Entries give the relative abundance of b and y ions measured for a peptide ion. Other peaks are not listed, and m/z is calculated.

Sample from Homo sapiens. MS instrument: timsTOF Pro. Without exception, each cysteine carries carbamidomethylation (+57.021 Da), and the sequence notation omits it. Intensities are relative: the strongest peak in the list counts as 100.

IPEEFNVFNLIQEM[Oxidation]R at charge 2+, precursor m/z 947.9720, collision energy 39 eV
469.229 100 b4
579.255 59 y4
616.298 25 b5
692.340 54 y5
730.341 55 b6
805.424 41 y6
829.409 44 b7
919.467 34 y7
976.477 48 b8
1066.535 68 y8
1316.688 22 b11
1684.800 26 y13

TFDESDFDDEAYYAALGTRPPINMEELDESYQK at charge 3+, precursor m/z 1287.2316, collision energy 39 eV
493.193 53 b4
580.225 67 b5
842.320 91 b7
846.893 60 y14++
882.420 38 y7
924.943 92 y15++
1003.978 100 y17++
1060.520 68 y18++
1096.039 73 y19++
1131.557 99 y20++
1213.089 78 y21++
1394.660 19 y24++
1435.517 42 b12

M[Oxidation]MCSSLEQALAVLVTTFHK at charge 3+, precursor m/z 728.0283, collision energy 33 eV
284.172 85 y2
431.240 32 y3
508.300 78 y9++
532.288 36 y4
564.842 87 y10++
613.178 47 b5
633.336 57 y5
732.404 22 y6
828.970 100 y15++
845.488 31 y7
944.556 36 y8
983.363 40 b8
1015.594 62 y9
1054.400 38 b9

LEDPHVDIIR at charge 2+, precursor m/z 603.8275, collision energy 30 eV
288.203 48 y2
358.161 38 b3
401.287 100 y3
516.314 53 y4
615.382 53 y5
691.341 49 b6
752.441 93 y6
806.368 68 b7
849.494 44 y7
919.452 56 b8
964.521 84 y8
1032.536 41 b9

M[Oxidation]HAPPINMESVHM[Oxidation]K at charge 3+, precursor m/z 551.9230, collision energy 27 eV
356.139 26 b3
373.679 68 y6++
389.189 32 b7++
431.207 40 y3
453.191 36 b4
552.762 41 y9++
601.289 36 y10++
617.308 26 y5
649.815 35 y11++
663.328 30 b6
746.350 25 y6
777.371 45 b7
877.391 38 y7
991.434 100 y8
1223.555 26 b11

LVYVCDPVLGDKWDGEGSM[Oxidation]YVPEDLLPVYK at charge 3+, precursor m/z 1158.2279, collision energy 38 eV
310.176 89 y2
376.223 47 b3
475.292 51 b4
506.297 92 y4
619.381 34 y5
750.349 36 b6
813.908 80 y14++
830.906 73 b14++
847.492 97 y7
946.470 25 b8
995.964 66 b18++
1059.554 81 b9
1069.482 65 b19++
1073.588 43 y9
1116.576 79 b10
1151.014 87 b20++
1172.656 56 y10
1200.548 100 b21++
1207.565 38 y21++
1231.603 7 b11